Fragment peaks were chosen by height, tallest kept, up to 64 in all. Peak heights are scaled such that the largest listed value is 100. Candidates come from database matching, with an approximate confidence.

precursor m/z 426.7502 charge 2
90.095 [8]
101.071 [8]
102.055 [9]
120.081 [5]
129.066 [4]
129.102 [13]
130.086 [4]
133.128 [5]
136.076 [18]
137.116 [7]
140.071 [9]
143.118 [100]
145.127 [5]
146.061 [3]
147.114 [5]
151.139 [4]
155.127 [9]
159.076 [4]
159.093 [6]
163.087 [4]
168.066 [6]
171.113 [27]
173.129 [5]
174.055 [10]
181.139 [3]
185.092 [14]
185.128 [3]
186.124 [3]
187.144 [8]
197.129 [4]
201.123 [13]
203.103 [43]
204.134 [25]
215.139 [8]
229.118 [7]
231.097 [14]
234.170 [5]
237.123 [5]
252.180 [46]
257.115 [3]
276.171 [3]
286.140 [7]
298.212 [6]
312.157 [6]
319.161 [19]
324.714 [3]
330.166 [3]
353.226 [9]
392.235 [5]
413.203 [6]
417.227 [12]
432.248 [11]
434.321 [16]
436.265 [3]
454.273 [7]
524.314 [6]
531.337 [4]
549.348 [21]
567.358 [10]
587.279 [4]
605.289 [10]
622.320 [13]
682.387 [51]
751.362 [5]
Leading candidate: AVLDLHGK, very likely
Error: -0.8 ppm
Matched intensity: 33%
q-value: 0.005
Protein match: Polyadenylate-binding protein 5 (PABPC5, Q96DU9)
Species: Homo sapiens
Precursor neutral mass: 851.486 Da
Stretches of unproven order: A1-V2, L3-D4, L5-H6
Matched peaks: 143.118 [a(2)], 682.387 [y(6)], 171.113 [b(2)], 204.134 [y(2)], 129.102 [y(1)-H2O], 454.273 [y(4)], 147.114 [y(1)], 130.086 [y(1)-NH3], 436.265 [y(4)-H2O], 186.124 [y(2)-H2O]

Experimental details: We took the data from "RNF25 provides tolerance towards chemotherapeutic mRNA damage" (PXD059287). The sample was taken from Homo sapiens. Conditions of this sample: strain: HAP1; material: cells; dose: 5 µM; time: 4 hours; extract: diGly (ubiquitin remnant) peptide enrichment. Peptides were generated by digestion with trypsin. Spectra were acquired by HCD fragmentation; the instrument was Q Exactive Plus.